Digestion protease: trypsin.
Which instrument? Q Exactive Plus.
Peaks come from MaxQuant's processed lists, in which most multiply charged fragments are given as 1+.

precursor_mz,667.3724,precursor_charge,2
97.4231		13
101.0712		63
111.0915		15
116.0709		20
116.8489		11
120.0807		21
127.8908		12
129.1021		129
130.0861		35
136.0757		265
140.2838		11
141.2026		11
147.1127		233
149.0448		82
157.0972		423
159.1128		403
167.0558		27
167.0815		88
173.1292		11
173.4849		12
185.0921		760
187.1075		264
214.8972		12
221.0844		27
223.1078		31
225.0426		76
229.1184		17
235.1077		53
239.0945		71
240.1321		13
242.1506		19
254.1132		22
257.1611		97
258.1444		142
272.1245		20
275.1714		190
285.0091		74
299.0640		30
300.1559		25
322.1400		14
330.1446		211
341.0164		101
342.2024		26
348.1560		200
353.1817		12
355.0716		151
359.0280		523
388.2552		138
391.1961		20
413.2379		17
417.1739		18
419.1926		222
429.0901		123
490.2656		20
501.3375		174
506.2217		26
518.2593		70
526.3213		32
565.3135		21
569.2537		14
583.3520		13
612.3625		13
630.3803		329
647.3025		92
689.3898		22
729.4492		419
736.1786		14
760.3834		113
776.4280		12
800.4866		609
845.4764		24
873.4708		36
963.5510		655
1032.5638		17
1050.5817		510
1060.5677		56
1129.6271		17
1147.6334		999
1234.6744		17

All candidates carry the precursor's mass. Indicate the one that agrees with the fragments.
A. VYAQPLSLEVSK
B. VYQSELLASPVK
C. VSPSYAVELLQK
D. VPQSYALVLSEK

Option C: VSPSYAVELLQK.

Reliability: secure
Peak assignments:
147.1127,y1
275.1714,y2
388.2552,y3
501.3375,y4
630.3803,y5
729.4492,y6
800.4866,y7
963.5510,y8
1050.5817,y9
1147.6334,y10
1234.6744,y11
187.1075,b2
129.1021,y1-H2O
130.0861,y1-NH3
257.1611,y2-H2O
258.1444,y2-NH3
1032.5638,y9-H2O
1129.6271,y10-H2O
565.3135,y10-H2O++
353.1817,b4-H2O
159.1128,a2
157.0972,internal SP-CO
167.0815,internal SP-H2O
185.0921,internal SP
229.1184,internal VE
235.1077,internal YA
242.1506,internal LQ
254.1132,internal SPS-H2O
272.1245,internal SPS
300.1559,internal AVE
322.1400,internal SYA
330.1446,internal PSY-H2O
342.2024,internal VEL
348.1560,internal PSY
413.2379,internal AVEL
419.1926,internal PSYA
518.2593,internal PSYAV
647.3025,internal PSYAVE
101.0712,imm(Q)
136.0757,imm(Y)